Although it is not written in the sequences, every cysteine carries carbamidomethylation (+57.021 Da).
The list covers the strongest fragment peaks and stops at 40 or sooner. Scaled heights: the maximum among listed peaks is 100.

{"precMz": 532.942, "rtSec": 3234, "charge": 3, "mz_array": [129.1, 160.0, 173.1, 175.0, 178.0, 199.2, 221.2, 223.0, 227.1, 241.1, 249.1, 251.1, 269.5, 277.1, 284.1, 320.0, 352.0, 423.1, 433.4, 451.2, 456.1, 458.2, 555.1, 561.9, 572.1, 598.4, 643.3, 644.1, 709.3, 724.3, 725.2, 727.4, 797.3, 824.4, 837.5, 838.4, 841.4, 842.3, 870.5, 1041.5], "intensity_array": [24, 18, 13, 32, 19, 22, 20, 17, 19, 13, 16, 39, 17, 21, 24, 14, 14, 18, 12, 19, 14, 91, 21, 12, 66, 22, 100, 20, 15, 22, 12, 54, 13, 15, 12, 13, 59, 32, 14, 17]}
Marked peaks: {"175.0": "y1 +R", "458.2": "y4 +PAD", "572.1": "y5 +N", "643.3": "y6 +A", "870.5": "y8 +NL", "251.1": "b2 +HL", "451.2": "b4 +TV", "598.4": "b5 +F", "727.4": "b6 +E", "841.4": "b7 +N", "555.1": "y5-NH3", "709.3": "b6-H2O", "824.4": "b7-NH3", "644.1": "y6 iso1", "842.3": "b7 iso1"}
Candidate peptides:
1. HLTVFENLANPADR (confidence 0.99)
PTMs: none | Neutral mass: 1595.804 Da | Stretches of unproven order: H1-L2, T3-V4, P11-D13

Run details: Protein cleavage by trypsin. For these spectra the fragmentation method was HCD. Low-resolution MS/MS; allow 0.5 m/z on fragment masses.